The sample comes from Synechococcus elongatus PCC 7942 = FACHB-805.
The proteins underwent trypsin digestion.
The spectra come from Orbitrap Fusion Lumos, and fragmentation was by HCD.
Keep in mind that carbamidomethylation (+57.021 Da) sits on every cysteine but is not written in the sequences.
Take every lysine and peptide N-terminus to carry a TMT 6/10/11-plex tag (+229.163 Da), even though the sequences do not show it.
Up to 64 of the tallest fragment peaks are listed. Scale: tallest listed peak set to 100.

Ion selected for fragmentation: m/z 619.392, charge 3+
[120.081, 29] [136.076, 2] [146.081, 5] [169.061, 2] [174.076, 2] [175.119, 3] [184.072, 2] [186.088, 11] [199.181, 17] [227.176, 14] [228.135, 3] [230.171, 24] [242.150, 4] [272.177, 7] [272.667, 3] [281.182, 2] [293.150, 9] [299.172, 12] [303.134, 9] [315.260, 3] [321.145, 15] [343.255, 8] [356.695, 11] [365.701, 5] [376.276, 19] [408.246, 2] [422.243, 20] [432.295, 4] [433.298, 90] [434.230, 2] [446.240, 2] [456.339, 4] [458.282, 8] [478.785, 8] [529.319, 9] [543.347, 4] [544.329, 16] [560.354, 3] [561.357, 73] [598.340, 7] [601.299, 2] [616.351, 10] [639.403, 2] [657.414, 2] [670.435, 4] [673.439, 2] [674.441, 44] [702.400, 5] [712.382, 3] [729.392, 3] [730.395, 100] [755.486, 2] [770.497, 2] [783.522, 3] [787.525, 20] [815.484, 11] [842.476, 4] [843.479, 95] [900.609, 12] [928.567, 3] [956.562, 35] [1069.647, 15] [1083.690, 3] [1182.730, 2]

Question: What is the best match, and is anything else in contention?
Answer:
#1 IDASNLILLLQGK, 99%

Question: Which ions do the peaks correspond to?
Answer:
186.088: int QG
199.181: int LI-CO
227.176: int LI
228.135: int NL
230.171: intact tag
242.150: int LQ
272.667: y3-NH3(2+)
281.182: y3(2+)
299.172: int LQG
315.260: a1
343.255: b1
376.276: y1
433.298: y2
458.282: b2
529.319: b3
543.347: y3-H2O
544.329: y3-NH3
561.357: y3
598.340: b4-H2O
616.351: b4
657.414: y4-NH3
674.441: y4
702.400: a5
712.382: b5-H2O
730.395: b5
770.497: y5-NH3
787.525: y5
815.484: a6
843.479: b6
900.609: y6
928.567: a7
956.562: b7
1069.647: b8
1182.730: b9

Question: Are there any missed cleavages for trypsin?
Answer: None were missed.